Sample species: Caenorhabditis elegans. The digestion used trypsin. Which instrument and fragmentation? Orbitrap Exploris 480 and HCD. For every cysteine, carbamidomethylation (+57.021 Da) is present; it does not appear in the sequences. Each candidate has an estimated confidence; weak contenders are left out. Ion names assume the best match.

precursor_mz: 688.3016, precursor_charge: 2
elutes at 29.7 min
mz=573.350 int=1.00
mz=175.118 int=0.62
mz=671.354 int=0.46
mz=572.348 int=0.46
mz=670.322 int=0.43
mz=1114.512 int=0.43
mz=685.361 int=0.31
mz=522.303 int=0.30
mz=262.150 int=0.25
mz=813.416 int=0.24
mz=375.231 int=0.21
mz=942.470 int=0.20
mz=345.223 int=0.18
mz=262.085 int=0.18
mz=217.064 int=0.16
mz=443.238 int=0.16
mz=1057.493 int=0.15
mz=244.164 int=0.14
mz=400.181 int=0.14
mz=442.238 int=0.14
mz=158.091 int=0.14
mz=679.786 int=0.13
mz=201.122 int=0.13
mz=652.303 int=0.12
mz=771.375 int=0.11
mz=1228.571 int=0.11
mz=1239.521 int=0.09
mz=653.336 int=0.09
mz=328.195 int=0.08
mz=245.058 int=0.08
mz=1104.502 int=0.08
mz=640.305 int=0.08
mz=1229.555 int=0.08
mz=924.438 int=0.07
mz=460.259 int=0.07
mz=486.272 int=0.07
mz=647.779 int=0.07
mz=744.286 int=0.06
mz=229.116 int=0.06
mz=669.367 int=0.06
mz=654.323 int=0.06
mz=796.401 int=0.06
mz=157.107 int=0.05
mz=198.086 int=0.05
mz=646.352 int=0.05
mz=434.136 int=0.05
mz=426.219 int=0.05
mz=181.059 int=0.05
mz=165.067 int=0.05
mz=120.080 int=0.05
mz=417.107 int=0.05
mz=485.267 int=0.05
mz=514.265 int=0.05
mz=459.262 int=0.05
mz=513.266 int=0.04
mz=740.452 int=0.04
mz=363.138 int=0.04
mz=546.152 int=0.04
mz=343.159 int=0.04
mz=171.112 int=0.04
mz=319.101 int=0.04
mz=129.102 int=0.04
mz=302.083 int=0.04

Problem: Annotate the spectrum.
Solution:
175.118 y1
262.150 y2
375.231 y3
522.303 y4
685.361 y5
813.416 y6
942.470 y7
1057.493 y8
1114.512 y9
1228.571 y10
262.085 b2
434.136 b4
157.107 y1-H2O
158.091 y1-NH3
796.401 y6-NH3
198.086 b2-CH4SO
245.058 b2-NH3
302.083 b3-NH3
417.107 b4-NH3
546.152 b5-NH3
679.786 p-NH3²⁺
201.122 int. IS
120.080 immonium F

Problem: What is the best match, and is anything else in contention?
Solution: M(+15.99)NGDEQYFISR [0.99]

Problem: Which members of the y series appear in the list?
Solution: y1, y2, y3, y4, y5, y6, y7, y8, y9 and y10.

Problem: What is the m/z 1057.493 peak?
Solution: For m/z 1057.493, the assignment is y8: the last 8 residues (DEQYFISR), charge 1+.